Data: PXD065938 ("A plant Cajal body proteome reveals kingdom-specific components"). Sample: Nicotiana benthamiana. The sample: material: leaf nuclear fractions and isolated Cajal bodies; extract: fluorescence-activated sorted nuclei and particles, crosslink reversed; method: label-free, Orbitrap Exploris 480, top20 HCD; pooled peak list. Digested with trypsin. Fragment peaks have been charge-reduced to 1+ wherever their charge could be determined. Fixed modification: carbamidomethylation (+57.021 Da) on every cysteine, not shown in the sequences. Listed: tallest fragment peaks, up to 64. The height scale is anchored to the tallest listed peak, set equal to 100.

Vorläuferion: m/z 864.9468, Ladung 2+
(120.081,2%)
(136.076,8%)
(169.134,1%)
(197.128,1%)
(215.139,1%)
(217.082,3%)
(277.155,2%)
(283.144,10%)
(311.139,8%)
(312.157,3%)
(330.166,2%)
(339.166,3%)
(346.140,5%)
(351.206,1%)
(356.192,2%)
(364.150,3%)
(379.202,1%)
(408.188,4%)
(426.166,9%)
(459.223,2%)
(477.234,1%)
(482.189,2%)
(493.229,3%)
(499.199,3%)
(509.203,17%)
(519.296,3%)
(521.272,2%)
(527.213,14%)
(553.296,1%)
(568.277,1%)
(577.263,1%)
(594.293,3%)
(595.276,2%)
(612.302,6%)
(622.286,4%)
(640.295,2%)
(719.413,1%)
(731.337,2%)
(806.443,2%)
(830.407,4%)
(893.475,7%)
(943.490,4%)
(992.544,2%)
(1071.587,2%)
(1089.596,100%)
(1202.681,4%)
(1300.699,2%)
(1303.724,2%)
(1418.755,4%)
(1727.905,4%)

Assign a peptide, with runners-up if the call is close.
YFDTIPVSSSLCVLK
Confidence in the match: near certain, 99%

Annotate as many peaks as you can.
519.296: y4
719.413: y6
806.443: y7
893.475: y8
992.544: y9
1089.596: y10
1202.681: y11
1303.724: y12
1418.755: y13
311.139: b2
426.166: b3
527.213: b4
640.295: b5
1071.587: y10-H2O
509.203: b4-H2O
622.286: b5-H2O
283.144: a2
612.302: a5
169.134: int PV-CO
197.128: int PV
215.139: int TI
217.082: int DT
312.157: int DTI-H2O
330.166: int DTI
346.140: int FDT-H2O
364.150: int FDT
477.234: int FDTI
120.081: F immonium
136.076: Y immonium

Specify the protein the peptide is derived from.
Splicing factor 3B subunit 3-like (LOC104243777, A0A1U7Y2G3, Nicotiana sylvestris), residues 325 to 339 (shared; other genes: 1).

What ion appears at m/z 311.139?
The m/z 311.139 peak is b2, meaning the first 2 residues (YF), charge 1+.